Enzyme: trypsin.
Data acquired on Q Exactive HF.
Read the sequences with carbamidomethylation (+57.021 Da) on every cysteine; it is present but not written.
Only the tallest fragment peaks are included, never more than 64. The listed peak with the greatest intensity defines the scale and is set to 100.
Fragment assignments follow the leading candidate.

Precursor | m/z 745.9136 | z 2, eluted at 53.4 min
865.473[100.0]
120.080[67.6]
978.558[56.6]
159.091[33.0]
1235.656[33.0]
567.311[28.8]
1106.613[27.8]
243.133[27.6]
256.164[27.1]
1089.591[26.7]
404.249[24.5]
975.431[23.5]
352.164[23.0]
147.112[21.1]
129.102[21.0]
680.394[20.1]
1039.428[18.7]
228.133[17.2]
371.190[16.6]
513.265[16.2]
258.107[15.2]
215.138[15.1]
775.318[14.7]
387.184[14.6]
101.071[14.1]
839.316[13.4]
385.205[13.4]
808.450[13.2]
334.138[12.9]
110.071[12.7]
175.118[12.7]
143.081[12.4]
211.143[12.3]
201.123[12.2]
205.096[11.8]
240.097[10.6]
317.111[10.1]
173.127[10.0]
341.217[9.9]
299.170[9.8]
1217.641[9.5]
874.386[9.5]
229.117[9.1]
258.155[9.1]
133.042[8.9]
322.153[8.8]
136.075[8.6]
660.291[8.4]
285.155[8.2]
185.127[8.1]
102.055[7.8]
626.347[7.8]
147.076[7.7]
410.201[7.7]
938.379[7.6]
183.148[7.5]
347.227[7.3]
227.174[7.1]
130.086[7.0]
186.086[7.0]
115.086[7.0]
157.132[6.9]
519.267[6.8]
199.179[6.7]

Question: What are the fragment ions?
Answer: y1 +K 147.112 | y3 +TV 347.227 | y4 +G 404.249 | y5 +Y 567.311 | y6 +L 680.394 | y7 +Q 808.450 | y8 +G 865.473 | y9 +L 978.558 | y10 +Q 1106.613 | y11 +E 1235.656 | b2 +AA 143.081 | b3 +I 256.164 | b4 +E 385.205 | b5 +Q 513.265 | b6 +L 626.347 | y1-H2O 129.102 | y1-NH3 130.086 | y10-NH3 1089.591 | y11-H2O 1217.641 | a2 115.086 | internal AI-CO 157.132 | internal TV-CO 173.127 | internal AI 185.127 | internal GQ 186.086 | internal TV 201.123 | internal IE-CO 215.138 | internal EQ-H2O 240.097 | internal IE 243.133 | internal EQ 258.107 | internal QLG 299.170 | internal IEQ 371.190 | imm. Q 101.071 | imm. E 102.055 | imm. Y 136.075

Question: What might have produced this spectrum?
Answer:
1. AAIEQLGQLYGTVK	99%

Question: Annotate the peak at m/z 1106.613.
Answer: m/z 1106.613 is assigned as y10, that is, the last 10 residues (QLGQLYGTVK), charge 1+.

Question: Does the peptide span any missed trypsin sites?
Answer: There are none.